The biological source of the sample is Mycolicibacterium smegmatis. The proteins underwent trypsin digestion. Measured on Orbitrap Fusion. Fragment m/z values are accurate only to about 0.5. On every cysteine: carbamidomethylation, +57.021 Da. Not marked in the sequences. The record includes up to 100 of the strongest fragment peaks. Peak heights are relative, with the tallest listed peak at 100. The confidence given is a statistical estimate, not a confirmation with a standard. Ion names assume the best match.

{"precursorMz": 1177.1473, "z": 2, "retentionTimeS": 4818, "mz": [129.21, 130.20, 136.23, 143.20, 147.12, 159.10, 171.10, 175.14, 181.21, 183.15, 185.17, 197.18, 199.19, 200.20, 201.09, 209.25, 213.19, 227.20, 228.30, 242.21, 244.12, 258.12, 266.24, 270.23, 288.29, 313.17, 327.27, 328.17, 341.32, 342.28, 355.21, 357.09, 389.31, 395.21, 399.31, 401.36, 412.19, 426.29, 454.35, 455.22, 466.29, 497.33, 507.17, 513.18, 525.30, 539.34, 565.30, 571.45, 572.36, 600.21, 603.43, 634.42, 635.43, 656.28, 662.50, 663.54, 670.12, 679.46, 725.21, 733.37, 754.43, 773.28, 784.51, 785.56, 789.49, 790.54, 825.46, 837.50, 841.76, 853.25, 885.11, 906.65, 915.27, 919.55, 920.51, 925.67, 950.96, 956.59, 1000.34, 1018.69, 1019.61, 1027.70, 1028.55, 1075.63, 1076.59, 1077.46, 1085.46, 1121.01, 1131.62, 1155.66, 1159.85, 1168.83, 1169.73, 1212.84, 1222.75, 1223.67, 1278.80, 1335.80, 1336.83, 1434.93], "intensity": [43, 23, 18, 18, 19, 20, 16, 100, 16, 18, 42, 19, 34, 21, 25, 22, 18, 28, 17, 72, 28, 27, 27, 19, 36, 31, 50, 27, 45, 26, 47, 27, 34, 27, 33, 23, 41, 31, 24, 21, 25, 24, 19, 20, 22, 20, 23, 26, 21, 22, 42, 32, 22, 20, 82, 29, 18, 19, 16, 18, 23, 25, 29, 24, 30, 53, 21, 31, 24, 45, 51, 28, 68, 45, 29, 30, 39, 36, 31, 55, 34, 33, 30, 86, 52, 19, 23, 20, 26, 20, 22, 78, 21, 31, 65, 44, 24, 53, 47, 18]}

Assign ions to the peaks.
y1 +R at 175.14; y2 +I at 288.29; y3 +T at 389.31; y5 +TL at 603.43; y7 +GE at 789.49; y10 +GTQ at 1075.63; y11 +F at 1222.75; y12 +L at 1335.80; y13 +V at 1434.93; y16^2 +HQE at 915.27; y18^2 +VA at 1000.34; b2 +LA at 185.17; b3 +G at 242.21; b4 +L at 355.21; b5 +V at 454.35; b6 +A at 525.30; b7 +H at 662.50; b8 +Q at 790.54; b9 +E at 919.55; b11 +VL at 1131.62; b12 +F at 1278.80; y2-H2O at 270.23; a4 at 327.27; a6 at 497.33; a7 at 634.42; y9 or b10 at 1018.69; b7 13C at 663.54; b9 13C at 920.51; y10 13C at 1076.59; y11 13C at 1223.67; y12 13C at 1336.83

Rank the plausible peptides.
LAGLVAHQEVLFGTQGETLTIR
Confidence: 0.99